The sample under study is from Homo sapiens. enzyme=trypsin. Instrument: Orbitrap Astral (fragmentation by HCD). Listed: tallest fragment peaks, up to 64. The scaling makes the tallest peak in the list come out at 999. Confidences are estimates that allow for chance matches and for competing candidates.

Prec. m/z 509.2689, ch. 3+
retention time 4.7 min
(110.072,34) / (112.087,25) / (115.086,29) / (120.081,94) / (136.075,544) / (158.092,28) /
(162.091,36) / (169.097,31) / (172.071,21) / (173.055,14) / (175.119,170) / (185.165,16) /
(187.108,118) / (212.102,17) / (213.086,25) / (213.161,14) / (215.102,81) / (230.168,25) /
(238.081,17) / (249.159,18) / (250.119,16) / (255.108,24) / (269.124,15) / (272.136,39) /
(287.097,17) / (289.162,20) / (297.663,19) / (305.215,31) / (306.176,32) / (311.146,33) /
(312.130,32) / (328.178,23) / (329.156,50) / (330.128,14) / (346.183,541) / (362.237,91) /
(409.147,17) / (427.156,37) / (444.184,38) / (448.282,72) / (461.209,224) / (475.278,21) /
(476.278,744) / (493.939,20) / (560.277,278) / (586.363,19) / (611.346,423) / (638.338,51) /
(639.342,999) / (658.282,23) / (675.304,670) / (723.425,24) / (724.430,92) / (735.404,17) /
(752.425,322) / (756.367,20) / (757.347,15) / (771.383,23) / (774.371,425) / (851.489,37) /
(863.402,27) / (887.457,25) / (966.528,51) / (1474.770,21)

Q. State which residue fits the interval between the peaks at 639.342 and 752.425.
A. Between the peaks lies a gap of 113.083, matching leucine or isoleucine (L/I), for which the residue mass is 113.084.

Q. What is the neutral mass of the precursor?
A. By the relation M = (m/z − 1.00728) × 3, M is 1524.785 Da.

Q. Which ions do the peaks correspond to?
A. 175.119 y1 +R; 289.162 y2 +N; 346.183 y3 +G; 461.209 y4 +D; 560.277 y5 +V; 675.304 y6 +D; 774.371 y7 +V; 887.457 y8 +L; 362.237 b1 +[+304.2071]-G; 476.278 b2 +N; 639.342 b3 +Y; 752.425 b4 +L; 851.489 b5 +V; 966.528 b6 +D; 158.092 y1-NH3; 272.136 y2-NH3; 329.156 y3-NH3; 444.184 y4-NH3; 658.282 y6-NH3; 756.367 y7-H2O; 757.347 y7-NH3; 735.404 b4-NH3; 448.282 a2; 611.346 a3; 724.430 a4; 172.071 int. GN; 173.055 int. DG; 185.165 int. LV-CO; 187.108 int. VD-CO; 213.161 int. LV; 215.102 int. VD; 287.097 int. DGN; 330.128 int. DVD; 112.087 Imm-R-NH3; 136.075 Imm-Y; 305.215 whole tag

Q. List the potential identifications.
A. [+304.2071]-GNYLVDVDGNR
Estimated confidence: 99%
Alternatives: none found

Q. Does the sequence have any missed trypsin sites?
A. No missed cleavages.

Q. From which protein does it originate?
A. 4-aminobutyrate aminotransferase, mitochondrial (ABAT, P80404), residues 82 to 92.

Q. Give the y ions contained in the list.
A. y1, y2, y3, y4, y5, y6, y7 and y8.